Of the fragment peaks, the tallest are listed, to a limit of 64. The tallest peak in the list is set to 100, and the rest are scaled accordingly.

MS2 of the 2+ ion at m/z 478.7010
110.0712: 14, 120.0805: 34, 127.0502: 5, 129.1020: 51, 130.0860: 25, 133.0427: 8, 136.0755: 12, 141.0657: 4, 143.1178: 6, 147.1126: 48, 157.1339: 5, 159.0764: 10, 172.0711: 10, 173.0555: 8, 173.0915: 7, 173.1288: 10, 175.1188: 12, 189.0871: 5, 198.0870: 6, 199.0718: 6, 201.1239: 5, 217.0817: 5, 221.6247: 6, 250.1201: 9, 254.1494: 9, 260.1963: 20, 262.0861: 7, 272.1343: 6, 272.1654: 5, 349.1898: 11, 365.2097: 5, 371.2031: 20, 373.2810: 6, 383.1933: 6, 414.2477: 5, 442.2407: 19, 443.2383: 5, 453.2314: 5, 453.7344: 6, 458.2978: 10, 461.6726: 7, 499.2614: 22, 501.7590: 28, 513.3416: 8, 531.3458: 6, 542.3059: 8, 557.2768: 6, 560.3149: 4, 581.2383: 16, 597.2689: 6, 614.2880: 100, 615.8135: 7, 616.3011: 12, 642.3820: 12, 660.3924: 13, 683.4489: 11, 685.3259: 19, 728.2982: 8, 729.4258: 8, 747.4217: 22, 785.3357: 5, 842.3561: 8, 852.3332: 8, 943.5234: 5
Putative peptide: NGGFCEVCK
ID confidence: 0.99
Runners-up: none found
Modifications: none; Chemical formula: C39H61N11O13S2; Observed mass: 955.387 Da; Order not shown by the fragments: C5-E6
Fragment assignments: 120.0805 is F immonium, 129.1020 is y(1)-H2O, 130.0860 is y(1)-NH3, 147.1126 is y(1), 172.0711 is b(2), 250.1201 is y(2), 349.1898 is y(3), 581.2383 is y(5), 728.2982 is y(6), 785.3357 is y(7), 842.3561 is y(8)

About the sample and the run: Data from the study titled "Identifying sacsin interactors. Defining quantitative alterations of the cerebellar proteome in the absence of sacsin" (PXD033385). The study's record names Homo sapiens and Mus musculus. The sample: strain: C57BL/6; material: cerebellum; genotype: wild type; extract: whole tissue lysate (8 M urea); method: Orbitrap Exploris 480. Proteins were digested with trypsin. The peptide ions were fragmented by HCD.